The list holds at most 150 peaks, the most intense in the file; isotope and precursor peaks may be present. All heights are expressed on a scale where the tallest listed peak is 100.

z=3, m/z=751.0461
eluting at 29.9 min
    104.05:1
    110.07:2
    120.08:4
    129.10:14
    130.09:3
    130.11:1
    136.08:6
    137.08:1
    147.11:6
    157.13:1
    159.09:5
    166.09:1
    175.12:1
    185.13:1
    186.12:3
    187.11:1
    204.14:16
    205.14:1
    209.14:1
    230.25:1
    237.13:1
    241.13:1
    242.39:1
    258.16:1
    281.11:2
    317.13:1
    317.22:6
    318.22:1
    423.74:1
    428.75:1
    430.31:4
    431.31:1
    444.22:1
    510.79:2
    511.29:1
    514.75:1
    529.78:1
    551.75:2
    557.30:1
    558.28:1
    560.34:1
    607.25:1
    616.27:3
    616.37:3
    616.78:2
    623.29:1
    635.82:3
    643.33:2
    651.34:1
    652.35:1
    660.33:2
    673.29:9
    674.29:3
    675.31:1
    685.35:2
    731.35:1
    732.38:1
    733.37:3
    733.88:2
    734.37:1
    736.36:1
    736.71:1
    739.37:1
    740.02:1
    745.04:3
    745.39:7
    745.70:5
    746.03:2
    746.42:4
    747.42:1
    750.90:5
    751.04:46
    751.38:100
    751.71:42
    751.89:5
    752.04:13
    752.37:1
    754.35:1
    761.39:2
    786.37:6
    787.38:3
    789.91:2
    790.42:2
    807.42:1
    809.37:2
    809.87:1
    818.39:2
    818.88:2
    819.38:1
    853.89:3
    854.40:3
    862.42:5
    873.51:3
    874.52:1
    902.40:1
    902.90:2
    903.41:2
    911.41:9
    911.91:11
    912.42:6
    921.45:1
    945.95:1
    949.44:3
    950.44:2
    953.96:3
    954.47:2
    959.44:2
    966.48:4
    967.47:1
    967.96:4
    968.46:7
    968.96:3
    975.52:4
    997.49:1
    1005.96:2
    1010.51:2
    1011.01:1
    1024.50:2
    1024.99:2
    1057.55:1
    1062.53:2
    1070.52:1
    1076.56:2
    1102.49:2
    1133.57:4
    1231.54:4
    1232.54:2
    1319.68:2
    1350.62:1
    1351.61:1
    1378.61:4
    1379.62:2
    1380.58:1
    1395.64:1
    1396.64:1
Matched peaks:
parent 3+ 13C: 751.38
parent 3+: 751.04
parent 3+ 13C2: 751.71
y2: 204.14
y1-H2O: 129.10
parent 3+ 13C3: 752.04
b15 2+ 13C: 911.91
b15 2+: 911.41
b6: 673.29
y7: 745.39
b7: 786.37
y1: 147.11
b15 2+ 13C2: 912.42
y3: 317.22
immonium Y: 136.08
y4: 430.31
immonium F: 120.08
b16 2+: 967.96
b11: 1378.61
b10: 1231.54
b14 2+ 13C: 854.40
b10 2+: 616.27
y2-H2O: 186.12
b8: 949.44
b14 2+: 853.89
parent-H2O 3+: 745.04
y8: 873.51
b7 13C: 787.38
y6: 616.37
y12 2+: 733.37
y1-NH3: 130.09
b6 13C: 674.29
b13 2+: 818.39
b10 13C: 1232.54
b8 13C: 950.44
b15-NH3 2+: 902.90
b11 13C: 1379.62
b17 2+: 1024.50
b10 2+ 13C: 616.78
b9 2+: 551.75
y13 2+: 789.91
b16-NH3 2+: 959.44
y13 2+ 13C: 790.42
b13-H2O 2+: 809.37
b9: 1102.49
y9 2+: 510.79
b15-NH3 2+ 13C: 903.41
y11-NH3 2+: 643.33
immonium H: 110.07
b13-H2O 2+ 13C: 809.87
b2: 258.16
b2-NH3: 241.13
a8: 921.45
y3 13C: 318.22
y2 13C: 205.14
b15-H2O 2+: 902.40
immonium Y 13C: 137.08
y2-NH3: 187.11
y4 13C: 431.31
y17 2+: 997.49
int(YH(ox)): 317.13
b4: 444.22
y1-H2O 13C: 130.11
y8-NH3 2+: 428.75
Assignment: TREGNDLYH(ox)EFKEADILGK
Reliability: probable
Mods: oxidation on H9; Calculated monoisotopic mass: 2250.0917 Da; Precursor mass error: +11.0 ppm; Intensity explained: 76%; Cleavages seen: 15 of 18; Order not fixed by the main ion series: T1-R2, E3-G4, N5-D6

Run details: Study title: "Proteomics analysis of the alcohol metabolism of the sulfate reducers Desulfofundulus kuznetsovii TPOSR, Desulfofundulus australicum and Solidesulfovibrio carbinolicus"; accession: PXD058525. Digestion: trypsin. MS/MS on Orbitrap Exploris 480, fragmentation by HCD.